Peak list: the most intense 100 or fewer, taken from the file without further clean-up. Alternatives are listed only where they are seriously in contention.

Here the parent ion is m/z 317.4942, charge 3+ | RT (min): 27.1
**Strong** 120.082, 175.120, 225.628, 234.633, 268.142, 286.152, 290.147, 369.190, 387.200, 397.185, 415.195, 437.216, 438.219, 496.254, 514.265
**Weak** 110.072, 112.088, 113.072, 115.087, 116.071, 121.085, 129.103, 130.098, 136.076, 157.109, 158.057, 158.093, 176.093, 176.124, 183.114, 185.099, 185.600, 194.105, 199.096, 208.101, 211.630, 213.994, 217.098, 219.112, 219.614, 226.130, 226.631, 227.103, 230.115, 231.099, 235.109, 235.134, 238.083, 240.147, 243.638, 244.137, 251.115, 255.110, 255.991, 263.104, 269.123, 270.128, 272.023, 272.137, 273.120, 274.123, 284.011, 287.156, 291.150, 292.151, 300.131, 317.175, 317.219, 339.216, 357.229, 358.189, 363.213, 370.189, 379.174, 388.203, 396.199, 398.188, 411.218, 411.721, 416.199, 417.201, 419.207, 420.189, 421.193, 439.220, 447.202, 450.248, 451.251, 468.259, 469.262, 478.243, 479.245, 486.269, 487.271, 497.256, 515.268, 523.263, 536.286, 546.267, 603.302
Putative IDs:
  EREVFDR, probability 99%
Modified residues: none; Formula: C40H63N13O14; Theoretical neutral mass: 949.4617 Da; Precursor mass error: -1.0 ppm; Matched intensity: 75%; Bonds covered: 6 of 6; Precursor neutral mass: 949.461 Da
Annotation: 437.216 y3, 290.147 y2, 120.082 Imm-F, 175.120 y1, 415.195 b3, 397.185 b3-H2O, 268.142 b2-H2O, 438.219 y3 13C, 496.254 b4-H2O, 514.265 b4, 387.200 a3, 286.152 b2, 486.269 a4, 273.120 y2-NH3, 416.199 b3 13C, 291.150 y2 13C, 269.123 b2-NH3, 219.112 y3++, 398.188 b3-H2O 13C, 158.093 y1-NH3, 121.085 Imm-F 13C, 199.096 b3-H2O++, 497.256 b4-H2O 13C, 515.268 b4 13C, 420.189 y3-NH3, 388.203 a3 13C, 263.104 internal FD, 176.124 y1 13C, 487.271 a4 13C, 112.088 Imm-R-NH3, 439.220 y3 13C2, 536.286 y4, 411.218 y6++, 287.156 b2 13C, 208.101 b3++, 272.137 y2-H2O, 235.109 internal FD-CO, 219.614 y3++ 13C, 157.109 y1-H2O, 419.207 y3-H2O, 411.721 y6++ 13C, 270.128 b2-NH3 13C, 274.123 y2-NH3 13C, 292.151 y2 13C2, 421.193 y3-NH3 13C, 417.201 b3 13C2

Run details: The sample comes from Homo sapiens. Digestion of the proteins employed trypsin. MS/MS fragmentation: HCD.